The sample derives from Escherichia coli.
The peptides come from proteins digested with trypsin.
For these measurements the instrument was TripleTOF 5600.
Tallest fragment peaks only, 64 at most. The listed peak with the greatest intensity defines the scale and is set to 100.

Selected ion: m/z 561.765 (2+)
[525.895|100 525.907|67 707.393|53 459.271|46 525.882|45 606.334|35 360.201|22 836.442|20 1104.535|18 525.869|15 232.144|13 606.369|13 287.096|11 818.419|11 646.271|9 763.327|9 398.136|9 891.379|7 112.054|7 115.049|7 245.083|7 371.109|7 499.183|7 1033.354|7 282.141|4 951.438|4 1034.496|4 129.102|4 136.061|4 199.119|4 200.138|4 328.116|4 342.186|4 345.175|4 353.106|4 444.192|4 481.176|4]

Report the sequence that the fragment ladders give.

Neutral mass 1121.515 Da (precursor m/z 561.765, 2+).

Series: y; read from: C-terminus; start: water plus a proton (19.018):
y2 232.144: +213.126 = a gap that could be G + R, or N + V
y3 360.201: +128.057 = Q
y4 459.271: +99.070 = V
y5 606.334: +147.063 = F
y6 707.393: +101.059 = T
y7 836.442: +129.049 = E
Delta (MH+ - last y): 286.08 = unidentified residues

b ladder (N-terminus first), start = proton (1.007):
b? 115.049: +114.042 = possibly N, or G + G
b? 287.096: +172.047 = a gap that could be D + G
b? 763.327: +476.231 = unidentified residues
b? 891.379: +128.052 = Q
From the last b ion to the whole peptide (MH+, less water): 213.13 = a gap that could be G + R

So far the sequence reads [114.042][172.047]ETFVQ[213.126], with masses in place of the unread parts.

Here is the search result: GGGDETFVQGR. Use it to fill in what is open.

114.042: GG, 114.043 by calculation
172.047: GD, 172.048 by calculation
213.126: GR, 213.123 by calculation
Peptide mass: 1121.510 Da (calculated).

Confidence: 99%
Fragment ions: y6 707.393, y4 459.271, y5 606.334, y3 360.201, y7 836.442, y2 232.144, b4 287.096, y7-H2O 818.419, b8 763.327, b5-H2O 398.136, b9 891.379, b2 115.049, b6-H2O 499.183, y8 951.438, y3-H2O 342.186